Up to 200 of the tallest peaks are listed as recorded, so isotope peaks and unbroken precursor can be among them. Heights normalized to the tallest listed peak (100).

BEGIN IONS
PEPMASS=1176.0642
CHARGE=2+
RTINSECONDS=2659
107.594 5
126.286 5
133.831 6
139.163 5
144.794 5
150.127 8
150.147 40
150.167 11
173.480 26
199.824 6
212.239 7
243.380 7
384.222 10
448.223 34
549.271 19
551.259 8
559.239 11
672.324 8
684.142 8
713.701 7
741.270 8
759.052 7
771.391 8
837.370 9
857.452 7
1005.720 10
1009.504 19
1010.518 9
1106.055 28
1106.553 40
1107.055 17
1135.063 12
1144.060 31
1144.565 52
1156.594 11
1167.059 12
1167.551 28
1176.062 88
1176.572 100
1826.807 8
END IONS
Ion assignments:
448.223  y4+
549.271  y5+ +T
1009.504  y9+
559.239  b5+
672.324  b6+ +L
771.391  b7+ +V
1167.059  precursor-H2O++
1167.551  precursor-NH3++
1176.062  precursor++
1176.572  precursor++ M+1
Interpretation: EETQALVDATHFPTYVTPM[Oxidation]GK (confidence 0.90)
PTMs: oxidation on M19
Formula: C104H159N25O35S
Monoisotopic mass: 2350.1151 Da
Mass error: -0.5 ppm
Cleavages seen: 6 of 20
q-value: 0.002
Protein's organism: Schizosaccharomyces japonicus

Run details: The sample under study is from Schizosaccharomyces japonicus. The study asks which proteins stably or transiently associate with the nuclear poly(A)-binding protein Pab2 in fission yeast Schizosaccharomyces japonicus, as part of work on Pab2's role in centromeric heterochromatin. Biotinylated proteins from a strain expressing Pab2-TurboID were compared with those from the untagged parental strain. Conditions of this sample: material: vegetative cells; genotype: parental strain (untagged); treatment: no bait (parental control); extract: streptavidin enrichment of biotinylated proteins. The digesting enzyme was trypsin. The instrument in this experiment was Orbitrap Fusion; ions were fragmented by HCD.